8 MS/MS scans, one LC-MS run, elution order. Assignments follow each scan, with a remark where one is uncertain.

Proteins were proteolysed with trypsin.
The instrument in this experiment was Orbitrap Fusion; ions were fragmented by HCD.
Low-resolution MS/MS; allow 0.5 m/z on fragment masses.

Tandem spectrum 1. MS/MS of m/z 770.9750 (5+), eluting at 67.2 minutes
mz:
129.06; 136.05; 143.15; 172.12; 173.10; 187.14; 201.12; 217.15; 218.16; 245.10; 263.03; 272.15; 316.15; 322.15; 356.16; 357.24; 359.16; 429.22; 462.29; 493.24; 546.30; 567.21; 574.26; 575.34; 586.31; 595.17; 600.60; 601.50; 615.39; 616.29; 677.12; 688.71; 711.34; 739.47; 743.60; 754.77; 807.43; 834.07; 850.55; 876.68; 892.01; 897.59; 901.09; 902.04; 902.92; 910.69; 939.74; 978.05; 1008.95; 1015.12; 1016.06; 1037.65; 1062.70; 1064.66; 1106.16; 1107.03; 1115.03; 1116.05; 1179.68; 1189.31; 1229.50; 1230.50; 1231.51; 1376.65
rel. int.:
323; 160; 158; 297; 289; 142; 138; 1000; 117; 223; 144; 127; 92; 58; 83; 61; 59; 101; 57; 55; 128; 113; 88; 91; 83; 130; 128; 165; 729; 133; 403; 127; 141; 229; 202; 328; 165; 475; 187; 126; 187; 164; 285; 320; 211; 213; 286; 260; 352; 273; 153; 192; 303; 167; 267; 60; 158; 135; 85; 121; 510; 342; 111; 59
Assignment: MIPGFEDGIKGHKAGEEFTIDVTFPEEYHAENLK at M+2 [high, 90%]
Explained peaks: 574.26 y5; 711.34 y6; 1229.50 y10; 615.39 y10++; 1376.65 y11; 739.47 y12++; 902.04 y23+++; 245.10 b2; 546.30 b5; 129.06 y1-H2O; 493.24 y8-H2O++; 217.15 a2; 356.16 y3-H2O or y6++; 136.05 Y immonium; 1230.50 y10 iso1

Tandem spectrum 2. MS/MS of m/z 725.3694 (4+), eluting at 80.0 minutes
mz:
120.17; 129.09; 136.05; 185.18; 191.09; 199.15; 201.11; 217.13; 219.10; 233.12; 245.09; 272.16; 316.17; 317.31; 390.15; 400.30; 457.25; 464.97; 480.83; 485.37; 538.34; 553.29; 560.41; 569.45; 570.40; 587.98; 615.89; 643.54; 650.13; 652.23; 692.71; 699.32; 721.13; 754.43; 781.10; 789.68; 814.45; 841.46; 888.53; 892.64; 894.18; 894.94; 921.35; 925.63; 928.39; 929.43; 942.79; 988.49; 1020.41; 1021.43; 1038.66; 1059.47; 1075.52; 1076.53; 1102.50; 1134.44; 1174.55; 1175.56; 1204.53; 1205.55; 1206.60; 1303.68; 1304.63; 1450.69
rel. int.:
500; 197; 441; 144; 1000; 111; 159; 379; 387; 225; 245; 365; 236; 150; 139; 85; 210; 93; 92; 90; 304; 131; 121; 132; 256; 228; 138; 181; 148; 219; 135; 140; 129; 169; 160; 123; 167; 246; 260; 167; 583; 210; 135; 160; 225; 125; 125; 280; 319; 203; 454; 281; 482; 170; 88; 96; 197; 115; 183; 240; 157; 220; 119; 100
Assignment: AFGTGIRN[+0.9840]GLAFNQFEVFNDELGKPR [high, 95%]
Explained peaks: 272.16 y2; 400.30 y3; 457.25 y4; 570.40 y5; 699.32 y6; 814.45 y7; 928.39 y8; 464.97 y8++; 1075.52 y9; 538.34 y9++; 1174.55 y10; 587.98 y10++; 1303.68 y11; 1450.69 y12; 841.46 y22+++; 894.18 y24+++; 219.10 b2; 988.49 b10; 1059.47 b11; 553.29 y5-NH3; 201.11 b2-H2O; 191.09 a2; 721.13 prec-H2O++++; 120.17 F immonium; 929.43 y8 iso1; 1076.53 y9 iso1; 1175.56 y10 iso1; 1304.63 y11 iso1

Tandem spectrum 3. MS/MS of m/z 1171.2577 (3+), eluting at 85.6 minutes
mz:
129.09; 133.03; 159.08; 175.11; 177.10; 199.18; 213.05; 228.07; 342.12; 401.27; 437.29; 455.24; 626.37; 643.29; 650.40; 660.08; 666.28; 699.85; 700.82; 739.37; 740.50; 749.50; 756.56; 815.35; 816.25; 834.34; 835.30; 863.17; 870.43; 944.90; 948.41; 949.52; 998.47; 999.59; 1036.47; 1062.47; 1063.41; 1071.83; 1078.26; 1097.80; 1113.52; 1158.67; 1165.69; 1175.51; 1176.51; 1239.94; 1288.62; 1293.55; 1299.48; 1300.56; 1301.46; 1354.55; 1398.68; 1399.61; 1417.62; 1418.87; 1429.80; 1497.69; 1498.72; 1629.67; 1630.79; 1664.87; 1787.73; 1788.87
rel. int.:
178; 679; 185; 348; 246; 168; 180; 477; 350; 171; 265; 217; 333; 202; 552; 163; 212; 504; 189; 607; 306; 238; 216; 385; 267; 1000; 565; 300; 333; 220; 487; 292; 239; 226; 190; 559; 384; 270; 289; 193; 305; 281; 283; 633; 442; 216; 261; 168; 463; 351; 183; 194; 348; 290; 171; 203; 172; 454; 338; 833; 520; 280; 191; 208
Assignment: IGDRIAIMQN[+0.9840]GEVVQVGTPDEILNNPANDYVR [moderate, 65%]; else IGDRIAIMQN[+0.9840]GEVVQVGTPDEIINNPANDYVR [very low, 25%]
These differ only by I and L, which have the same mass.
Explained peaks (best match): 175.11 y1; 437.29 y3; 666.28 y5; 834.34 y7; 948.41 y8; 1062.47 y9; 1175.51 y10; 1288.62 y11; 1417.62 y12; 1629.67 y14; 815.35 y14++; 1787.73 y16; 626.37 b6; 739.37 b7; 870.43 b8; 998.47 b9; 1113.52 b10; 1299.48 b12; 650.40 b12++; 1398.68 b13; 699.85 b13++; 1497.69 b14; 749.50 b14++; 863.17 b16++; 740.50 b7 iso1; 835.30 y7 iso1; 949.52 y8 iso1; 1063.41 y9 iso1; 1176.51 y10 iso1; 1300.56 b12 iso1; 1498.72 b14 iso1; 1630.79 y14 iso1; 1788.87 y16 iso1

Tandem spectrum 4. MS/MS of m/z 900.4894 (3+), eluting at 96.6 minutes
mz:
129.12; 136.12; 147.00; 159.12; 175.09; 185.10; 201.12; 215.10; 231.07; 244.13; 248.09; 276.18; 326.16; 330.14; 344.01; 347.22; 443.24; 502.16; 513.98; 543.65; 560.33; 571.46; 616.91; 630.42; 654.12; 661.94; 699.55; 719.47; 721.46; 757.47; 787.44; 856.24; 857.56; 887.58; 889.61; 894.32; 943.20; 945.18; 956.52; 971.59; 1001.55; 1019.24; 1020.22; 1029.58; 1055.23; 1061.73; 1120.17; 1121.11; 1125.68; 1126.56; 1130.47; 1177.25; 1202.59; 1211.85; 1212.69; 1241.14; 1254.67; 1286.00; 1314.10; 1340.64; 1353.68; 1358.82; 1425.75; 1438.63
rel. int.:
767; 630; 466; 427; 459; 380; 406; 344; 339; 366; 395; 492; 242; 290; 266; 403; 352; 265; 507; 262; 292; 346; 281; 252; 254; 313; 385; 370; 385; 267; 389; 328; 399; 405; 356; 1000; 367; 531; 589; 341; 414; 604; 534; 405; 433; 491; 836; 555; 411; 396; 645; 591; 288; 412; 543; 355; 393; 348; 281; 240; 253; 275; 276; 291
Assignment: QFALSNPERVVVDIEDVNLNSVLK at M+1 [high, 95%]
Explained peaks: 147.00 y1; 560.33 y5; 787.44 y7; 1001.55 y9; 1130.47 y10; 1358.82 y12; 1120.17 y20++; 1286.00 y23++; 857.56 y23+++; 276.18 b2; 347.22 b3; 887.58 b8; 1340.64 b12; 956.52 b17++; 129.12 y1-H2O; 330.14 b3-NH3; 1438.63 b13-NH3; 248.09 a2; 894.32 prec-H2O+++

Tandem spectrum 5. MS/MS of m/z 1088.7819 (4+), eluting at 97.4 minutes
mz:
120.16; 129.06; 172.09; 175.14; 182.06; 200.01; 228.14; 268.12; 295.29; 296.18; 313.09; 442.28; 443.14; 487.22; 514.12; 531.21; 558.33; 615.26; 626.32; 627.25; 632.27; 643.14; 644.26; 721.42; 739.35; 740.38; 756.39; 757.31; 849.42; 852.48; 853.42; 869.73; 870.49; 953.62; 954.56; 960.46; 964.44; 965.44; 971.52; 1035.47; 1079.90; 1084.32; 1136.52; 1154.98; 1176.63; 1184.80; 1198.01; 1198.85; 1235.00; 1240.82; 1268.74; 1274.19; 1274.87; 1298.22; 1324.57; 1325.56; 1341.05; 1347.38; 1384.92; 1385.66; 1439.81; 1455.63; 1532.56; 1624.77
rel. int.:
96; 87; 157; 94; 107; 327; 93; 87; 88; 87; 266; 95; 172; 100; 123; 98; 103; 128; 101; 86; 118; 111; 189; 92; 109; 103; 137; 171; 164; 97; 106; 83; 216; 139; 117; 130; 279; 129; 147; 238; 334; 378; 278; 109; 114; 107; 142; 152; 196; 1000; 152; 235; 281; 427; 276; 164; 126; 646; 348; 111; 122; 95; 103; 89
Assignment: QAIFATPAFQVDGKFDNSRYN[+0.9840]GILNQMGMTADQYAQALR [low, 40%]; else QAIFATPAFQVDGKFDNSRYNGILNQMGMTADQYAQALR at M+1 [very low, 35%]; else QAIFATPAFQVDGKFDNSRYNGILN[+0.9840]QMGMTADQYAQALR [very low, 5%]; else QAIFATPAFQVDGKFDN[+0.9840]SRYNGILNQMGMTADQYAQALR [very low, 5%]
Explained peaks (best match): 175.14 y1; 487.22 y4; 558.33 y5; 721.42 y6; 849.42 y7; 964.44 y8; 1035.47 y9; 1136.52 y10; 1324.57 y12; 1455.63 y13; 1439.81 y25++; 1532.56 y27++; 1240.82 y33+++; 1274.87 y34+++; 1298.22 y35+++; 1347.38 y36+++; 200.01 b2; 313.09 b3; 531.21 b5; 632.27 b6; 182.06 b2-H2O; 442.28 b4-H2O; 443.14 b4-NH3; 615.26 b6-NH3; 172.09 a2; 1384.92 y37+++ or b25++; 1084.32 prec-H2O++++; 120.16 F immonium; 965.44 y8 iso1; 1325.56 y12 iso1

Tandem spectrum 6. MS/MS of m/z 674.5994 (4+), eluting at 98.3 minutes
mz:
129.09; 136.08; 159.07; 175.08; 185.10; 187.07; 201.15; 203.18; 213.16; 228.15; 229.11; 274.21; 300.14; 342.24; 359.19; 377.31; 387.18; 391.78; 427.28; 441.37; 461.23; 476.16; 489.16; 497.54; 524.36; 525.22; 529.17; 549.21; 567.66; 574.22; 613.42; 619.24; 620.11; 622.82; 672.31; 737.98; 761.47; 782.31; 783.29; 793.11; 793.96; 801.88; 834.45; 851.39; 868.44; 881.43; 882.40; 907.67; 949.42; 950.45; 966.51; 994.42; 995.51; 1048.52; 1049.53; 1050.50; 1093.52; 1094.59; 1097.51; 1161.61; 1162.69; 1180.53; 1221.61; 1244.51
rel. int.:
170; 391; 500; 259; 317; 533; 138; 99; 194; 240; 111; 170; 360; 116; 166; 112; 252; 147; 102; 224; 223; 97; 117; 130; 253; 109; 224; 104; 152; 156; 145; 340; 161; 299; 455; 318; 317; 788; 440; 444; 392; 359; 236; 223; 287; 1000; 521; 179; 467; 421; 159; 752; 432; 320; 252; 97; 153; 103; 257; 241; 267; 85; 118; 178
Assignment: K[+42.0470]FFPGYVLVQMVM[+15.9949]NDASWHLVR [moderate, 70%]; else none of these [very low, 30%]
Explained peaks: 175.08 y1; 274.21 y2; 387.18 y3; 524.36 y4; 868.44 y7; 1097.51 y9; 549.21 y9++; 1244.51 y10; 622.82 y10++; 672.31 y11++; 737.98 y12++; 801.88 y13++; 619.24 b5; 782.31 b6; 391.78 b6++; 881.43 b7; 441.37 b7++; 994.42 b8; 1093.52 b9; 1221.61 b10; 1180.53 y20-H2O++; 300.14 b2-H2O; 966.51 a8; 851.39 y14++ or y7-NH3; 136.08 Y immonium; 159.07 W immonium; 525.22 y4 iso1; 620.11 b5 iso1; 783.29 b6 iso1; 882.40 b7 iso1; 995.51 b8 iso1; 1094.59 b9 iso1

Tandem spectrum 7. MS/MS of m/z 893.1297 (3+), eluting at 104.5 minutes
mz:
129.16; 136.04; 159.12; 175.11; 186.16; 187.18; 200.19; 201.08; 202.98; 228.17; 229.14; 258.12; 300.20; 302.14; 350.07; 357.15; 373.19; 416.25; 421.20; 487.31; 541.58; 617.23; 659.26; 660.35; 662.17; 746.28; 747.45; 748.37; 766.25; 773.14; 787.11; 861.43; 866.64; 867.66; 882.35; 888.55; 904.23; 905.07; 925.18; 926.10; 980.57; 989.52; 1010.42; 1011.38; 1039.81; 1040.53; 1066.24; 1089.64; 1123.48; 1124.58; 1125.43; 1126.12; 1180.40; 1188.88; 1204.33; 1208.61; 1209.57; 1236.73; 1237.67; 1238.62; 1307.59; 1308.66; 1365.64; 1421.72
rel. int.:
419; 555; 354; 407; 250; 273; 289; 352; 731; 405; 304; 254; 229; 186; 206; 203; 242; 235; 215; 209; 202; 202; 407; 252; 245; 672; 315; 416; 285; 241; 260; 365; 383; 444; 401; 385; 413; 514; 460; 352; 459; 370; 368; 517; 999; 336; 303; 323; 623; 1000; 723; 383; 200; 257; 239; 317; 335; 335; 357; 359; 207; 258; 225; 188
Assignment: AMVQGITQN[+0.9840]NAQIVFEALMSNLRK [low, 40%]; else AMVQGITQNN[+0.9840]AQIVFEALMSNLRK [very low, 20%]; else AMVQGITQNNAQ[+0.9840]IVFEALMSNLRK [very low, 15%]; else none of these [very low, 25%]
Same sequence; the site is what is uncertain.
Explained peaks (best match): 416.25 y3; 617.23 y5; 748.37 y6; 861.43 y7; 1208.61 y10; 1307.59 y11; 867.66 y15++; 925.18 y16++; 1039.81 y18++; 1124.58 y20++; 1188.88 y21++; 1238.62 y22++; 202.98 b2; 302.14 b3; 487.31 b5; 175.11 a2

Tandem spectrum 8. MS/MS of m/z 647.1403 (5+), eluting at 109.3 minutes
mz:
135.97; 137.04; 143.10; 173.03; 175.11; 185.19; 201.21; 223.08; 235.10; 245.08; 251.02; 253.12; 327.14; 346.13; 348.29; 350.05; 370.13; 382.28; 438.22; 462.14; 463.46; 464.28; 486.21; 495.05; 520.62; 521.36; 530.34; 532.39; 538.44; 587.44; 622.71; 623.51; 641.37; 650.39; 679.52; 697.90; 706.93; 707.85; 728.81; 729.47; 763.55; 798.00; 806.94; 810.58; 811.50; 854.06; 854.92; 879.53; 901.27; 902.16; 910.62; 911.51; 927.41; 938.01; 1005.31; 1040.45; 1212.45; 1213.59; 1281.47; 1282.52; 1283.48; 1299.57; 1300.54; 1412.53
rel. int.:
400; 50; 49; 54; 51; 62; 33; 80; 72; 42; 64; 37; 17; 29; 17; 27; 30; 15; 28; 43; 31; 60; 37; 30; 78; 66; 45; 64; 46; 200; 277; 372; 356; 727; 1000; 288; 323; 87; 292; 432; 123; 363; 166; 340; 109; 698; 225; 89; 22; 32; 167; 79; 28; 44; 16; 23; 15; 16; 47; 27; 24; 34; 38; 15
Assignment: HN[+0.9840]ERLEFLGDSILSYVIANALYHRFPR [high, 95%]
Explained peaks: 175.11 y1; 438.22 y6++; 495.05 y7++; 530.34 y8++; 587.44 y9++; 622.71 y10++; 679.52 y11++; 728.81 y12++; 810.58 y13++; 854.06 y14++; 910.62 y15++; 253.12 b2; 382.28 b3; 927.41 b7; 464.28 b7++; 1040.45 b8; 1212.45 b10; 1299.57 b11; 650.39 b11++; 1412.53 b12; 706.93 b12++; 763.55 b13++; 806.94 b14++; 938.01 b16++; 235.10 b2-H2O; 697.90 b12-H2O++; 798.00 b14-H2O++; 879.53 b15-H2O++; 135.97 Y immonium